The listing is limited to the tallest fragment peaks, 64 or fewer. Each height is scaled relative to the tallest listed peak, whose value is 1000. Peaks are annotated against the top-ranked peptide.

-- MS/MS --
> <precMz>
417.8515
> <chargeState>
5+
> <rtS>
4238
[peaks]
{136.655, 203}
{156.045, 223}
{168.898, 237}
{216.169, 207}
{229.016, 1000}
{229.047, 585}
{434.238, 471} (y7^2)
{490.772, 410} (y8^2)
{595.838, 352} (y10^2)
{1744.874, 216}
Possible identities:
- KALIEVLQPLIAEHQARR: tentative, 60%
Observed mass: 2084.221 Da

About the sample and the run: The origin of the sample is Homo sapiens. Sample conditions: material: frontal cortex; clinical group: Alzheimer's disease. The peptides come from proteins digested with Lys-N. Instrument: Orbitrap Eclipse, HCD.